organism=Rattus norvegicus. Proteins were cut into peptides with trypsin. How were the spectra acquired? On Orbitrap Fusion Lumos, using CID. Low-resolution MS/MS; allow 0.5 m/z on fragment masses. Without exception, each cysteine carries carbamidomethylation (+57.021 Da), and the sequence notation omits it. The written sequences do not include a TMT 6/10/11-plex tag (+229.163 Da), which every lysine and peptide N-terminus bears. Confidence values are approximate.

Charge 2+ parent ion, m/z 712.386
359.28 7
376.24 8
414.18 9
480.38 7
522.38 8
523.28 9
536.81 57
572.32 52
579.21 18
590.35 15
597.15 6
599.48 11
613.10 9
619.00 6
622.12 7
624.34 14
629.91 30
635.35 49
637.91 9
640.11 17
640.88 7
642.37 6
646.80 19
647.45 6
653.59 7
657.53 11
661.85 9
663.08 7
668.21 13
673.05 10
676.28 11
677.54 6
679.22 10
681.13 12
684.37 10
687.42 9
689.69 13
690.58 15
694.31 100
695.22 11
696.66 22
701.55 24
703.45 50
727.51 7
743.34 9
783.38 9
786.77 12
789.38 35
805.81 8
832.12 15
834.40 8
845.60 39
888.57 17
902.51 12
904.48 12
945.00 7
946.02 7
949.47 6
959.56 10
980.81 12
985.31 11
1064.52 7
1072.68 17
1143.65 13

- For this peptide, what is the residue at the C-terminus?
  Residue: phenylalanine (F).

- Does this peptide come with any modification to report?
  No, none.

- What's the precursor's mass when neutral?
  The m/z less the proton mass (1.00728), all multiplied by 2, is 1422.757 Da.

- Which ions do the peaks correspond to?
  579.21 [y6], 789.38 [y8], 359.28 [b1], 635.35 [b3], 845.60 [b5], 959.56 [b7], 1072.68 [b8], 1143.65 [b9], 902.51 [y9 or b6], 703.45 [parent-H2O²⁺]

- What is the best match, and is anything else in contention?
  EYLPIGGLADF (near certain)